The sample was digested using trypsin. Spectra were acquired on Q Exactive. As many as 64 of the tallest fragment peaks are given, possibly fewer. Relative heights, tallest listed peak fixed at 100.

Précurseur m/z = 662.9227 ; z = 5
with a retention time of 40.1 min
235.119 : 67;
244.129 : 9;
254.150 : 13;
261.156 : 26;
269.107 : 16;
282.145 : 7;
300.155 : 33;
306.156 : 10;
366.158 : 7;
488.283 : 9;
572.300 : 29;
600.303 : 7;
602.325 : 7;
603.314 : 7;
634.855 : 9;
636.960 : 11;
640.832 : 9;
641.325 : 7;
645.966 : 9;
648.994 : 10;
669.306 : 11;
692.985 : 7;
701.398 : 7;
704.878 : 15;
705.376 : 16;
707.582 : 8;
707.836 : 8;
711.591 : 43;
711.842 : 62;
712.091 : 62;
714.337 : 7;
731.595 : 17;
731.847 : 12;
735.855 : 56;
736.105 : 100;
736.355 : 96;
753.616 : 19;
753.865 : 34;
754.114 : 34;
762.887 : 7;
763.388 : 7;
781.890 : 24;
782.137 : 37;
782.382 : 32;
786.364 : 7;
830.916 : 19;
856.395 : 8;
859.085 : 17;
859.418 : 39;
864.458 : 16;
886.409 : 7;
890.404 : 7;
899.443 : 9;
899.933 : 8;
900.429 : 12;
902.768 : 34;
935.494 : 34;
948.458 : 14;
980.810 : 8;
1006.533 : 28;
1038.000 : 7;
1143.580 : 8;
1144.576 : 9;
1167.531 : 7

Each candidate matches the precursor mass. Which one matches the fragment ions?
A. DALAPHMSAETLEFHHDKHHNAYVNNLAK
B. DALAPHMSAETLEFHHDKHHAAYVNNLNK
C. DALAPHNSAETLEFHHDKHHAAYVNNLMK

Option B. b and y ions matched: 16 for A, 22 for B and 4 for C.

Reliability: very high
Fragment matches: y2-NH3 244.13, y2 261.16, b3-H2O 282.15, b3 300.16, internal APH 306.16, internal PHM 366.16, y4 488.28, y10++ 572.30, y5 602.33, y11++ 640.83, y16+++ 648.99, y6 701.40, y12++ 704.88, y12++ isotope 705.38, b7 736.36, y13-NH3++ 753.87, y19+++ 763.39, y14++ 830.92, y22+++ 859.09, y22+++ isotope 859.42, y7 864.46, y15++ 899.44, y23+++ 902.77, y8 935.49, y24+++ 948.46, y25+++ 980.81, y9 1006.53, y10 1143.58, y19++ 1144.58